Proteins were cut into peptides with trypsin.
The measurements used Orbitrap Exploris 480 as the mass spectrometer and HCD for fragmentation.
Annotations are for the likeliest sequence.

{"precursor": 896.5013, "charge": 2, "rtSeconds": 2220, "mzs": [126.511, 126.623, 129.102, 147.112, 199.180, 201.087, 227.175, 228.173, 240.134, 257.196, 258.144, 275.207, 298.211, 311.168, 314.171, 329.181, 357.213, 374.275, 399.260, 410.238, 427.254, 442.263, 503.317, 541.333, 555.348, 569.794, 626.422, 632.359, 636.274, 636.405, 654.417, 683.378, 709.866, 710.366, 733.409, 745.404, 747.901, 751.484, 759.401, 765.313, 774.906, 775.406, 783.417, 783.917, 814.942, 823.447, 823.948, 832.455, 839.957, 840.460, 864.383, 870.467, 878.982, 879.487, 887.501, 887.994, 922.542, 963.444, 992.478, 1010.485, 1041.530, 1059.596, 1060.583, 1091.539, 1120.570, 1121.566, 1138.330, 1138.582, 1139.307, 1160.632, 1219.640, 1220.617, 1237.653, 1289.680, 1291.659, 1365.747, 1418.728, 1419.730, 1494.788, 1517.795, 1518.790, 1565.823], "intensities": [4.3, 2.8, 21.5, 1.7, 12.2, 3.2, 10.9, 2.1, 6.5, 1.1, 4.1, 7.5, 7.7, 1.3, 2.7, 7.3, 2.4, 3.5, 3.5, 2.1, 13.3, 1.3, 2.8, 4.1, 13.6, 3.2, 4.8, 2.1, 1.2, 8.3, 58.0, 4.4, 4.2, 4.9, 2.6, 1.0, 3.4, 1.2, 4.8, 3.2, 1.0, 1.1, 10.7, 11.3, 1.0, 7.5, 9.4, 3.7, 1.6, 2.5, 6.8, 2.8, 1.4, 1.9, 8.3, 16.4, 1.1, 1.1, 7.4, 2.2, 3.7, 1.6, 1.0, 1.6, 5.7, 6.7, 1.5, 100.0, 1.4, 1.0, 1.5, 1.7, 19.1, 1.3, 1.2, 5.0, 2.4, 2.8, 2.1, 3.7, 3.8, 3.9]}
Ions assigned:
mz,ion
147.112,y1 +K
275.207,y2 +K
374.275,y3 +V
503.317,y4 +E
632.359,y5 +E
733.409,y6 +T
870.467,y7 +H
1041.530,y9 +GN
1138.582,y10 +P
569.794,y10²⁺
1237.653,y11 +V
1365.747,y12 +K
683.378,y12²⁺
1494.788,y13 +E
747.901,y13²⁺
1565.823,y14 +A
783.417,y14²⁺
839.957,y15²⁺ +I
227.175,b2 +LI
298.211,b3 +A
427.254,b4 +E
555.348,b5 +K
654.417,b6 +V
922.542,b9 +PGN
1059.596,b10 +H
1160.632,b11 +T
1289.680,b12 +E
1418.728,b13 +E
709.866,b13²⁺
1517.795,b14 +V
759.401,b14²⁺
823.447,b15²⁺ +K
129.102,y1-H2O
257.196,y2-H2O
1120.570,y10-H2O
1219.640,y11-H2O
1220.617,y11-NH3
774.906,y14-NH3²⁺
636.405,b6-H2O
199.180,a2
399.260,a4
626.422,a6
887.501,parent-H2O²⁺
887.994,parent-NH3²⁺
201.087,AE internal
240.134,EK-H2O internal
258.144,EK internal
311.168,AEK-H2O internal
314.171,IAE internal
329.181,AEK internal
357.213,EKV internal
442.263,IAEK internal
636.274,PGNHTE internal
710.366,b13²⁺ isotope
775.406,y14-NH3²⁺ isotope
783.917,y14²⁺ isotope
823.948,b15²⁺ isotope
840.460,y15²⁺ isotope
1121.566,y10-H2O isotope
1419.730,b13 isotope
1518.790,b14 isotope
Proposed sequence: LIAEKVPGNHTEEVKK
Chance of being right: 90%
Alternative assignments: IIAEKVPGNHTEEVKK, probability 10%
The I/L forms fit the peaks equally well.
Formula: C79H134N22O25; Monoisotopic mass: 1790.9890 Da; Explained intensity: 90%; Bond coverage: 14 of 15; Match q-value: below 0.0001; Precursor neutral mass: 1790.988 Da; Order not fixed by the main ion series: G8-N9